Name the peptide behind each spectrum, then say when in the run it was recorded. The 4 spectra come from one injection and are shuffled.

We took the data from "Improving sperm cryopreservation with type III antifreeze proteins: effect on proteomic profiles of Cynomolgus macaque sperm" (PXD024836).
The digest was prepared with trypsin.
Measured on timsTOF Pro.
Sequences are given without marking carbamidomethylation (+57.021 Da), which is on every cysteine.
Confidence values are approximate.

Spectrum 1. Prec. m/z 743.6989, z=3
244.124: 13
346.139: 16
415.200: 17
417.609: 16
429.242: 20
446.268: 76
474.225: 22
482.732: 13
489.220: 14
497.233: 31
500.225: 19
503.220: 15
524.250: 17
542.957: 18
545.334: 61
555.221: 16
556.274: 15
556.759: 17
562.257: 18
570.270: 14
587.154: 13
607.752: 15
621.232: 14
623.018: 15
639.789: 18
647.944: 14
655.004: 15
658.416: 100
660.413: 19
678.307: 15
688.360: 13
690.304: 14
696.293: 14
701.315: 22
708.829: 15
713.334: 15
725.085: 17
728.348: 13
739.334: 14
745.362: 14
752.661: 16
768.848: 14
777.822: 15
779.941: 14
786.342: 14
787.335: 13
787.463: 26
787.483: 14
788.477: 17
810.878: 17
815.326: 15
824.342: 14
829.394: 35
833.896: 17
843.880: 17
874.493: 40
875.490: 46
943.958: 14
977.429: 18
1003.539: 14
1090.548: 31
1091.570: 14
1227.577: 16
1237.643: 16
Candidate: VDKEQQTYFSESEIVAISR (prob. 99%)
Ion assignments: 415.20 = b7²⁺, 429.24 = y4-NH3, 446.27 = y4, 545.33 = y5, 570.27 = b9²⁺, 658.42 = y6, 678.31 = b11²⁺, 728.35 = b6, 777.82 = b13-NH3²⁺, 786.34 = b13²⁺, 787.46 = y7, 829.39 = b7, 833.90 = b14-H2O²⁺, 874.49 = y8, 943.96 = y16²⁺, 1003.54 = y9, 1090.55 = y10, 1237.64 = y11
Elution time: 43.9 minutes

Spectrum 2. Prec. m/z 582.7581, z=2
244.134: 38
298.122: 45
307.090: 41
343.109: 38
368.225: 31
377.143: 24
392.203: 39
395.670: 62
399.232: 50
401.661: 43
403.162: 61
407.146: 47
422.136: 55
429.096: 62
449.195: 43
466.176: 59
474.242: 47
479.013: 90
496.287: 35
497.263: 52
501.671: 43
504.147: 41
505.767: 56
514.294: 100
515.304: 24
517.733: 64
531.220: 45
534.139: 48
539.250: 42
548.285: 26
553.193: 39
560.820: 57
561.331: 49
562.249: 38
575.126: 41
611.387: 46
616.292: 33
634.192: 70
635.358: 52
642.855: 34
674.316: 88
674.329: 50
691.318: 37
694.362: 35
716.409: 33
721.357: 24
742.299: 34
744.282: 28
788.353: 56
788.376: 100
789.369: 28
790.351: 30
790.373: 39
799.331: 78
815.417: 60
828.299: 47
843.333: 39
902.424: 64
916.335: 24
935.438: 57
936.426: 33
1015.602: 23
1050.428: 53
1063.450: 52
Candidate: NDFNCPEIR (prob. 90%)
Ion assignments: 377.14 = b3, 399.23 = y3-H2O, 496.29 = y4-H2O, 497.26 = y4-NH3, 514.29 = y4, 634.19 = b5-NH3, 674.33 = y5, 788.38 = y6, 935.44 = y7
Elution time: 44.0 minutes

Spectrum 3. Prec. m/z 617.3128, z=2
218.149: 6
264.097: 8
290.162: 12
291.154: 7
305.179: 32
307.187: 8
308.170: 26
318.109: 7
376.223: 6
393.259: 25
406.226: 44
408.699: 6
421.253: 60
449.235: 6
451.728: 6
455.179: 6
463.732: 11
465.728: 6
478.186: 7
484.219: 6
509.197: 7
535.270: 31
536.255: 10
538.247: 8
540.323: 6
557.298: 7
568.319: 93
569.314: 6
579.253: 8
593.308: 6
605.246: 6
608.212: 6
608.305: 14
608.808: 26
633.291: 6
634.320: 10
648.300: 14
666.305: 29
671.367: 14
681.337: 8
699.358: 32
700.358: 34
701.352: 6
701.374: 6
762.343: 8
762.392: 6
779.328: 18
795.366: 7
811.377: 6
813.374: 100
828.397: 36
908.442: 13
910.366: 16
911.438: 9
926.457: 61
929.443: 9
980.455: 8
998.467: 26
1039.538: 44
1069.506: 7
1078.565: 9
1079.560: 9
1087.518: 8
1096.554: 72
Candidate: HGLIFMETSAK (prob. 99%)
Ion assignments: 218.15 = y2, 290.16 = b3-H2O, 305.18 = y3, 308.17 = b3, 393.26 = a4, 406.23 = y4, 421.25 = b4, 463.73 = y8²⁺, 535.27 = y5, 540.32 = a5, 568.32 = b5, 608.31 = p-H2O²⁺, 648.30 = y6-H2O, 666.31 = y6, 671.37 = a6, 699.36 = b6, 795.37 = y7-H2O, 813.37 = y7, 828.40 = b7, 908.44 = y8-H2O, 911.44 = b8-H2O, 926.46 = y8, 929.44 = b8, 998.47 = b9-H2O, 1039.54 = y9, 1069.51 = b10-H2O, 1087.52 = b10, 1096.55 = y10
Elution time: 24.7 minutes

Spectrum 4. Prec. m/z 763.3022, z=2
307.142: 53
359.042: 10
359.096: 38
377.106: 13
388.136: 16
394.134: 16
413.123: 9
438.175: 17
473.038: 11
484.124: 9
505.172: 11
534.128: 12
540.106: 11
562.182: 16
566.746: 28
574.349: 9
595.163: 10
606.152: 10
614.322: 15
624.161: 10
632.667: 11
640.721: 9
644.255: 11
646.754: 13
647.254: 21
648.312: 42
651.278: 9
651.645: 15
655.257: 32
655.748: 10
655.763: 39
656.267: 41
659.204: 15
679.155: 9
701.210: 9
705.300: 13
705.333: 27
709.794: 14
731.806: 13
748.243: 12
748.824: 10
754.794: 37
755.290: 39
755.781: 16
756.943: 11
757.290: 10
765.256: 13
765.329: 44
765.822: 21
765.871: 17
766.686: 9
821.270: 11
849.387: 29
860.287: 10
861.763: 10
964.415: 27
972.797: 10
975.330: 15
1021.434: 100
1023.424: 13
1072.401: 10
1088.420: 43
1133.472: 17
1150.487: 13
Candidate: DTCQGDSGGPLMCK (prob. 99%)
Ion assignments: 307.14 = y2, 359.10 = b3-H2O, 377.11 = b3, 438.18 = y3, 505.17 = b4, 562.18 = b5, 566.75 = y11-NH3²⁺, 646.75 = y12-NH3²⁺, 647.25 = y12-NH3²⁺ 13C, 648.31 = y5, 655.26 = y12²⁺, 655.76 = y12²⁺ 13C, 656.27 = y12²⁺ 13C2, 659.20 = b6-H2O, 705.33 = y6, 754.79 = p-NH3²⁺, 755.29 = p-NH3²⁺ 13C, 821.27 = b8, 849.39 = y8, 860.29 = b9-H2O, 964.42 = y9, 975.33 = b10, 1021.43 = y10, 1088.42 = b11
Elution time: 17.9 minutes